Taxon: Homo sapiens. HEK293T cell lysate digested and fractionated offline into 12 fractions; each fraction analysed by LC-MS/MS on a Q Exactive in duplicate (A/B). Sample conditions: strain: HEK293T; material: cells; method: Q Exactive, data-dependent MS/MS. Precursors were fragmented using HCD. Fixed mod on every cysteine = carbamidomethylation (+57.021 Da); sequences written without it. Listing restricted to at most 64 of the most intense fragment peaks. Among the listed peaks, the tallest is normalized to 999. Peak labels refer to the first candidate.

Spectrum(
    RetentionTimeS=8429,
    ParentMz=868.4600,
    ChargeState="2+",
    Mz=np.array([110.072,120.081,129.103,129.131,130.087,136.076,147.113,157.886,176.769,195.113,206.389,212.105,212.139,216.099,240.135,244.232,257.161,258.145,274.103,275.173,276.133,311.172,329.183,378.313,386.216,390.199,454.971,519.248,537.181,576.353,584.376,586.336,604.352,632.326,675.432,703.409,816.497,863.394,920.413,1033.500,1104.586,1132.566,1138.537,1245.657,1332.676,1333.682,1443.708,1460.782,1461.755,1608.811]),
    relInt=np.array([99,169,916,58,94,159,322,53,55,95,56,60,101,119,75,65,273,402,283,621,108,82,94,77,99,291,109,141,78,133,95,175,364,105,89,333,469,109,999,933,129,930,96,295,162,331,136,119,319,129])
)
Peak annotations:
- y8, 920.413
- y9, 1033.500
- y10, 1132.566
- y1-H2O, 129.103
- y2, 275.173
- b7, 816.497
- y2-NH3, 258.145
- b5, 604.352
- b6, 703.409
- y1, 147.113
- b13, 1461.755
- y11, 1245.657
- y3, 390.199
- y2-H2O, 257.161
- b5-H2O, 586.336
- F immonium, 120.081
- y12, 1332.676
- y4, 519.248
- a5, 576.353
- b10, 1104.586
- QS internal, 216.099
- y7, 863.394
- FQ internal, 276.133
- y5, 632.326
- b3-H2O, 386.216
- y1-NH3, 130.087
- QSI internal, 329.183
- QSI-H2O internal, 311.172
Peptide call: KFQSIVIGCALEDQK
Est. probability: 0.99
Other possibilities: nothing close
Error: +4.6 ppm | Matched intensity: 79% | Bonds covered: 11 of 14 | Source protein: BAG family molecular chaperone regulator 2 (BAG2, O95816) | Residues: 154-168 | Neutral mass: 1734.905 Da